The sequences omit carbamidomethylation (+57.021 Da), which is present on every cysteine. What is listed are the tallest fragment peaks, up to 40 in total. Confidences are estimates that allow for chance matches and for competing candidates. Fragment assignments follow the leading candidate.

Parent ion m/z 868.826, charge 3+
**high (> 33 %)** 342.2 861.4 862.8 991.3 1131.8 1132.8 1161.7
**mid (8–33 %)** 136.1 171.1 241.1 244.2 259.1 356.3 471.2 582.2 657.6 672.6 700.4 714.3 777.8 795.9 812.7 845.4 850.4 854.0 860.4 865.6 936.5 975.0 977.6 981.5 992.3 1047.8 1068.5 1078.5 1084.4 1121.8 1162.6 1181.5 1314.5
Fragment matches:
ion	m/z
b3+	342.2
b11++	672.6
p-H2O+++	862.8
b17++	991.3
b18++	1047.8
y19++	1131.8
y10+	1161.7
y10+ isotope	1162.6
Best match: ANRPFLVFIREVPLNTIIFMGR at M+1 (0.25)
Observed mass: 2603.456 Da (M+1 peak)

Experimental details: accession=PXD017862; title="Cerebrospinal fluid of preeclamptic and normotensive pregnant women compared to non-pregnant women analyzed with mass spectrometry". This sample is of Homo sapiens origin. The sample: material: cerebrospinal fluid. Proteolysis was carried out with trypsin. Data were collected with HCD fragmentation on Orbitrap Fusion Lumos. Fragment m/z values are accurate only to about 0.5.